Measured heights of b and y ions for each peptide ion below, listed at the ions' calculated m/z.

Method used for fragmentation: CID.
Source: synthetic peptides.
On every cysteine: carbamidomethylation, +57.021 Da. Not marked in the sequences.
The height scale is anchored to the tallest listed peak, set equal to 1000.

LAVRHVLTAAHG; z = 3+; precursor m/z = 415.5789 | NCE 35
395.26|1000 "b7++";
338.72|625 "b6++";
577.36|521 "b5";
569.30|438 "y6";
530.80|417 "y10++";
456.22|354 "y5";
566.32|260 "y11++";
289.18|177 "b5++";
185.13|167 "b2";
403.22|156 "y8++";
676.43|135 "b6";
481.27|83 "y9++";
213.10|73 "y2";
334.69|73 "y7++";
285.16|42 "y6++";
440.30|42 "b4";
668.37|42 "y7";
284.14|31 "y3";
355.17|21 "y4";
585.35|21 "b11++";
516.82|10 "b10++"

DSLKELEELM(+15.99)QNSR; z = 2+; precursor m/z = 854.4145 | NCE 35
796.90|1000 "y13++";
1135.54|1000 "y9";
1264.58|939 "y10";
1022.46|909 "y8";
893.41|818 "y7";
764.37|697 "y6";
696.84|606 "y11++";
651.29|515 "y5";
815.41|394 "b7";
573.29|364 "b5";
686.37|333 "b6";
504.25|273 "y4";
1057.54|273 "b9";
753.39|242 "y12++";
944.46|151 "b8";
376.19|121 "y3";
1204.58|121 "b10";
1332.64|91 "b11";
1392.68|91 "y11";
262.15|61 "y2";
444.25|61 "b4";
1446.68|61 "b12";
316.15|30 "b3";
1533.71|30 "b13"

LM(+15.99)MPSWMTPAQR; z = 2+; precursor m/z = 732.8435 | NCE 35
1073.52|1000 "y9";
471.27|580 "y4";
602.78|550 "y10++";
1204.56|370 "y10";
572.32|330 "y5";
994.42|330 "b8";
703.36|300 "y6";
976.47|210 "y8";
893.37|200 "b7";
392.17|190 "b3";
261.13|140 "b2";
889.43|140 "y7";
762.33|130 "b6";
676.30|110 "y11++";
576.25|100 "b5";
537.26|60 "y9++";
1290.57|50 "b11";
374.21|20 "y3";
1162.51|20 "b10"

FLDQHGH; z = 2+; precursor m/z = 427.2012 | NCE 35
593.24|1000 "y5";
261.16|230 "b2";
353.67|190 "y6++";
350.16|130 "y3";
297.12|110 "y5++";
376.19|110 "b3";
478.22|80 "y4";
706.33|70 "y6";
213.10|50 "y2";
641.30|40 "b5";
698.33|40 "b6";
156.08|30 "y1";
504.25|20 "b4"

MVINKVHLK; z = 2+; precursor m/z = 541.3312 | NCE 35
426.28|1000 "y7++";
851.55|1000 "y7";
738.46|756 "y6";
496.32|537 "y4";
935.55|512 "b8";
475.81|488 "y8++";
231.12|439 "b2";
822.47|415 "b7";
468.28|366 "b8++";
397.26|293 "y3";
260.20|268 "y2";
624.42|244 "y5";
685.41|219 "b6";
369.73|146 "y6++";
458.24|146 "b4";
586.34|122 "b5";
344.20|98 "b3";
411.74|98 "b7++";
950.61|73 "y8";
293.67|49 "b5++";
343.21|49 "b6++";
312.71|24 "y5++"